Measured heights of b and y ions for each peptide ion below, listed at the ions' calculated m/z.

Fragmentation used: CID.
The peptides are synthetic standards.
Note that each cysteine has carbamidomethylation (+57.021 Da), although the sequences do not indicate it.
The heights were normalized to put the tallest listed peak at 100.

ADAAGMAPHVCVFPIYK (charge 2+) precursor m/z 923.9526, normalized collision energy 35
310.176	6	y2
329.146	1	b4
423.260	3	y3
517.208	5	b6
520.313	23	y4
581.807	5	y9^2
588.245	9	b7
630.334	13	y10^2
664.300	2	b13^2
665.852	5	y11^2
667.381	11	y5
712.826	4	b14^2
731.373	4	y12^2
759.883	14	y13^2
766.450	3	y6
769.368	3	b15^2
795.402	12	y14^2
822.356	8	b9
830.921	62	y15^2
850.900	4	b16^2
888.434	2	y16^2
926.480	2	y7
1025.549	9	y8
1081.455	3	b11
1162.608	5	y9
1180.524	13	b12
1259.661	100	y10
1327.592	30	b13
1330.698	21	y11
1461.738	2	y12
1518.760	4	y13
1537.729	10	b15
1700.792	3	b16

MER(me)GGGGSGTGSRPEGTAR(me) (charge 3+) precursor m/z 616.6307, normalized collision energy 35
189.135	7	y1
216.107	1	b3^2
244.618	1	b4^2
260.172	3	y2
261.090	7	b2
301.639	1	b6^2
322.672	8	y6^2
361.219	1	y3
400.722	5	y7^2
402.177	2	b9^2
418.241	35	y4
431.207	10	b3
444.238	4	y8^2
452.701	4	b10^2
472.749	12	y9^2
481.211	8	b11^2
488.229	3	b4
523.273	5	y10^2
524.727	40	b12^2
545.250	3	b5
547.283	6	y5
551.784	27	y11^2
595.300	42	y12^2
602.271	63	b6
602.778	73	b13^2
623.810	2	y13^2
644.336	85	y6
651.304	4	b14^2
652.321	9	y14^2
659.293	5	b7
680.832	22	y15^2
709.343	100	y16^2
715.826	40	b15^2
744.336	9	b16^2
746.325	9	b8
794.860	17	b17^2
800.437	5	y7
803.346	15	b9
830.379	48	b18^2
858.922	1	y18^2
887.469	7	y8
904.394	11	b10
944.491	2	y9
961.416	2	b11
1048.448	3	b12

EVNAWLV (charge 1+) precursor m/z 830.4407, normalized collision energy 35
343.161	2	b3
414.198	7	b4
417.250	2	y3
600.278	52	b5
602.330	3	y5
713.362	100	b6

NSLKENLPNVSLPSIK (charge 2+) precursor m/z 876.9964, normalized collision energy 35
315.166	6	b3
347.229	3	y3
443.261	1	b4
444.282	36	y4
477.785	4	y9^2
505.767	3	b9^2
534.327	3	y10^2
555.301	4	b10^2
557.366	7	y5
572.304	9	b5
598.817	6	b11^2
644.398	20	y6
655.359	3	b12^2
655.869	4	y12^2
686.347	7	b6
703.886	3	b13^2
719.917	17	y13^2
743.466	9	y7
747.402	9	b14^2
776.459	14	y14^2
799.431	37	b7
803.944	9	b15^2
819.975	13	y15^2
857.509	16	y8
954.562	100	y9
1010.527	6	b9
1067.646	20	y10
1109.595	13	b10
1181.689	19	y11
1196.627	4	b11
1309.711	29	b12
1310.731	39	y12
1406.764	1	b13
1438.826	4	y13
1493.796	1	b14
1606.880	6	b15